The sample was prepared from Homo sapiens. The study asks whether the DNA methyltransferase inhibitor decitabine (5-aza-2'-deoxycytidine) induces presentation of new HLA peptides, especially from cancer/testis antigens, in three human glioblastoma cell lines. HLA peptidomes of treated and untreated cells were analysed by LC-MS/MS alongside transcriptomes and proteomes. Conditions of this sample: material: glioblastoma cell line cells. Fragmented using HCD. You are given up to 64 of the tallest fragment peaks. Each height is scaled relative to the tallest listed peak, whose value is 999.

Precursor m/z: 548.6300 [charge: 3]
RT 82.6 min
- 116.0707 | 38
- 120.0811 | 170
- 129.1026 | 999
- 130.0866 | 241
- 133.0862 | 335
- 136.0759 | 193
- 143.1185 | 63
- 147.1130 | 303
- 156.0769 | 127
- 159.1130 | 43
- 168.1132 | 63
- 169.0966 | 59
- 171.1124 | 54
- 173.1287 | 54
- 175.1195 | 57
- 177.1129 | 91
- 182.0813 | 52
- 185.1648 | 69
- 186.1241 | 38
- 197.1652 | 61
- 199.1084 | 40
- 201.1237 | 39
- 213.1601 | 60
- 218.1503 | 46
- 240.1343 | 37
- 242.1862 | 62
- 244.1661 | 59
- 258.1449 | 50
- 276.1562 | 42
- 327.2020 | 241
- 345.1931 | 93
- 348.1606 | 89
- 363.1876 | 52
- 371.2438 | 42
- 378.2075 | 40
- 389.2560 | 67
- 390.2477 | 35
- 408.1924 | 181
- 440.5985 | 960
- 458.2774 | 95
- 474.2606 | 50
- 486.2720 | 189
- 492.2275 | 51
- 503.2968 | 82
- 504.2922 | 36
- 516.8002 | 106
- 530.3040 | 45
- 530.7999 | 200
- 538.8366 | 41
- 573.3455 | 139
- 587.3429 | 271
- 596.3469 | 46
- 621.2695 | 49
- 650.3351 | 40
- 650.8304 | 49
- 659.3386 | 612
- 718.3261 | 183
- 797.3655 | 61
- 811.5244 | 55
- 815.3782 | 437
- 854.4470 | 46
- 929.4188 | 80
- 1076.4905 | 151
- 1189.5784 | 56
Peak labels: F immonium (120.0811) | y1-H2O (129.1026) | y1-NH3 (130.0866) | y1 (147.1130) | y2-H2O (258.1449) | y2 (276.1562) | y3 (363.1876) | int KLF (389.2560) | y7^2 (408.1924) | y4 (492.2275) | int KLFN (503.2968) | y5 (621.2695) | y11-H2O^2 (650.3351) | y11-NH3^2 (650.8304) | y11^2 (659.3386) | y6 (718.3261) | y7-H2O (797.3655) | y7 (815.3782) | y8 (929.4188) | y9 (1076.4905) | y10 (1189.5784)
Sequence: (+42.01)-RKKLFNPPEESEK - secure
Molecular formula: C73H118N20O23; Monoisotopic mass: 1642.8679 Da; Bonds covered: 11 of 12; Protein: COX assembly mitochondrial protein 2 homolog (CMC2, Q9NRP2); Location: 67-79; Species: Homo sapiens; Observed mass: 1642.868 Da